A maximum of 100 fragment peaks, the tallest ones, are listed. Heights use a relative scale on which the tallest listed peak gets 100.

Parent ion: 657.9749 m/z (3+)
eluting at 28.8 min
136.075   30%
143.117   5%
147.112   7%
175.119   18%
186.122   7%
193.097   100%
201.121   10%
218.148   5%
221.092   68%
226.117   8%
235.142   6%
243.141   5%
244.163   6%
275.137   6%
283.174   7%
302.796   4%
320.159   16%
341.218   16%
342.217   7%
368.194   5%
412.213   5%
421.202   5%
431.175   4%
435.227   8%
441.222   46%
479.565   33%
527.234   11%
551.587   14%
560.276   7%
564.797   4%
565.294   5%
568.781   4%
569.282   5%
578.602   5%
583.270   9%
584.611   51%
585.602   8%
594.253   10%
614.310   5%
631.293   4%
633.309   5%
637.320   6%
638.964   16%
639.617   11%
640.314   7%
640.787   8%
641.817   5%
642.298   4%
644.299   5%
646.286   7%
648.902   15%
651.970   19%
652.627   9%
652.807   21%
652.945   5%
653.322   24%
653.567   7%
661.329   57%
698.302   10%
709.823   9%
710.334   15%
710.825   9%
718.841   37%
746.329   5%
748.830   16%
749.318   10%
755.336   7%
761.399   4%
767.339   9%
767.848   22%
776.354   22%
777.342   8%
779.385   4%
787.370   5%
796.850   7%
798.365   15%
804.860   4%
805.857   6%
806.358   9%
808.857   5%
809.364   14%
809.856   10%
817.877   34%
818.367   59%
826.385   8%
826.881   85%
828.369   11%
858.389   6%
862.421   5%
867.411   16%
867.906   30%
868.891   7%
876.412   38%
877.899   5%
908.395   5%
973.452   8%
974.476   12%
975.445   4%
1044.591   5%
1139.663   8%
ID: GYVTDDGQGMGRGSRPYR
Match probability: 0.99
Other contenders: none
Mods: none | Share of listed intensity explained: 59% | Bonds covered: 11 of 17 | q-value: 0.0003 | Protein: Fragile X messenger ribonucleoprotein 1 (Fmr1, P35922) | Observed mass: 1970.903 Da
Fragment assignments:
imm(Y): 136.075
y1: 175.119
a2: 193.097
internal-VT: 201.121
b2: 221.092
b3: 320.159
y6^2: 368.194
b4: 421.202
internal-VTDD: 431.175
y3: 435.227
y15^3: 551.587
y10-NH3^2: 560.276
y10^2: 568.781
y10^2 13C: 569.282
y16^3: 584.611
y17^3: 638.964
p-H2O^3: 651.970
y12-NH3^2: 652.807
y12^2: 661.329
y13-NH3^2: 710.334
y13^2: 718.841
y14-H2O^2: 767.339
y14-NH3^2: 767.848
y14^2: 776.354
b16-H2O^2: 808.857
b16-NH3^2: 809.364
b16^2: 817.877
y15-NH3^2: 818.367
y15^2: 826.881
y16-H2O^2: 867.411
y16-NH3^2: 867.906
y16^2: 876.412

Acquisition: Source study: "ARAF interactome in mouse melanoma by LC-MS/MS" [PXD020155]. The sample is from Mus musculus. Experimental condition: strain: NRAS-mutated mouse melanoma cells; material: cultured melanoma cells; medium: HAM F-12 with 10% fetal bovine serum; extract: anti-ARAF immunoprecipitation, on-bead tryptic digest. Protein digestion was performed with trypsin. Note that the data were acquired on Q Exactive HF-X with HCD fragmentation.